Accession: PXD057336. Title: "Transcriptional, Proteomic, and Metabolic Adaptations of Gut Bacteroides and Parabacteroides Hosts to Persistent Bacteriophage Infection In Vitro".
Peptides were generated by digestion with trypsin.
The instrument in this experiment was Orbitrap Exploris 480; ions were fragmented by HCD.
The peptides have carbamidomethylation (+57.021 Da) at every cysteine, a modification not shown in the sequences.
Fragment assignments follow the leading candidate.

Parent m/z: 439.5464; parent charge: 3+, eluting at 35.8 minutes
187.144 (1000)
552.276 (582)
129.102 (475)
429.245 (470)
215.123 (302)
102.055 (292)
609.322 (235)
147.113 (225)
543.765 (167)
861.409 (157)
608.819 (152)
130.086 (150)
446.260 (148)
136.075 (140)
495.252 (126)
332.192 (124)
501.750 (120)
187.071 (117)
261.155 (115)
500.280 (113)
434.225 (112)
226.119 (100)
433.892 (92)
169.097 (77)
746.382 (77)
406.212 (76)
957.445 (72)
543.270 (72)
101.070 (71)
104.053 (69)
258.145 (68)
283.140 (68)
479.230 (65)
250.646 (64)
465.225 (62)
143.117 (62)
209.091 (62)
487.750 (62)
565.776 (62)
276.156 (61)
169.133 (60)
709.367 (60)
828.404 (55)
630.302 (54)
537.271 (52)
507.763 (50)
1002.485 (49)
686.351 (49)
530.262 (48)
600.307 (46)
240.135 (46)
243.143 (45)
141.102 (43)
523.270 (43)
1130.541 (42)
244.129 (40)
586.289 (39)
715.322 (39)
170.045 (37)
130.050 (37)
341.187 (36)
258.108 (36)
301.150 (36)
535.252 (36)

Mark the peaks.
y1 +K 147.113; y2 +N 261.155; y3 +A 332.192; y4 +P 429.245; y4²⁺ 215.123; y5 +A 500.280; y5²⁺ 250.646; y7 +GE 686.351; y10 +EAA 957.445; y10²⁺ 479.230; y1-H2O 129.102; y1-NH3 130.086; y2-H2O 243.143; y2-NH3 244.129; internal-APA 240.135; internal-AGE 258.108; internal-PAN 283.140; imm. E 102.055; imm. M 104.053

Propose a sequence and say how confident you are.
IDMEAAGEAPANK (confidence 90%)
Likely co-fragmented peptide: TLNKDHYGLEK, charge 3, m/z 439.90; its peaks: y2 276.156; y4 446.260; y5 609.322; y6 746.382; y7 861.409